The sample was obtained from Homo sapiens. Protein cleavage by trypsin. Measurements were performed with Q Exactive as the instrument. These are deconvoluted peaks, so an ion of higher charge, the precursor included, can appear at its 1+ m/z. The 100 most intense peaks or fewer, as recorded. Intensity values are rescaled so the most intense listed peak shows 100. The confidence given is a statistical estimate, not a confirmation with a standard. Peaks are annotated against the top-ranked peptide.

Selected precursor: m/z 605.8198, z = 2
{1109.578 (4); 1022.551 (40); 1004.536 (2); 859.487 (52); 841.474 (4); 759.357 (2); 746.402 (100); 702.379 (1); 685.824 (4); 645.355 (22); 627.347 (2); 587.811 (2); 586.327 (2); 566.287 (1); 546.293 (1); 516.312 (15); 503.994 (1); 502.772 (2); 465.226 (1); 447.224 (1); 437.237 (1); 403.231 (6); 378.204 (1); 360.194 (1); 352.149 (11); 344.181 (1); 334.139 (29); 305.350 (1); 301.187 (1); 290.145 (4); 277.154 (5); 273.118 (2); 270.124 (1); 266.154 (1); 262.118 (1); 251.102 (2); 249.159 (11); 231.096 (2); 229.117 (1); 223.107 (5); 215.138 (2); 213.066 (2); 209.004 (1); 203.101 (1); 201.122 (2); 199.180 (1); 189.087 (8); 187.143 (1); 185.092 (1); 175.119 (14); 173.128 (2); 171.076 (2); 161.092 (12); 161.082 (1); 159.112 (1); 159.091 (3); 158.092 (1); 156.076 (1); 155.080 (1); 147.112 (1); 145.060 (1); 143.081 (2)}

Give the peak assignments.
175.119 = y1 +R | 290.145 = y2 +D | 403.231 = y3 +I | 516.312 = y4 +L | 645.355 = y5 +E | 746.402 = y6 +T | 859.487 = y7 +L | 1022.551 = y8 +Y | 1109.578 = y9 +S | 189.087 = b2 +TS | 352.149 = b3 +Y | 158.092 = y1-NH3 | 273.118 = y2-NH3 | 627.347 = y5-H2O | 841.474 = y7-H2O | 1004.536 = y8-H2O | 502.772 = y8-H2O^2 | 546.293 = y9-H2O^2 | 171.076 = b2-H2O | 334.139 = b3-H2O | 447.224 = b4-H2O | 161.092 = a2 | 187.143 = internal LT-CO | 201.122 = internal ID-CO | 203.101 = internal TE-CO | 215.138 = internal LT | 223.107 = internal SY-CO | 229.117 = internal ID | 231.096 = internal TE | 249.159 = internal YL-CO | 251.102 = internal SY | 277.154 = internal YL | 344.181 = internal LTE | 378.204 = internal YLT

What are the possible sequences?
1) TSYLTELIDR (confident)

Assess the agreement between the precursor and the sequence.
Error +0.8 ppm vs. calculated m/z 605.8193.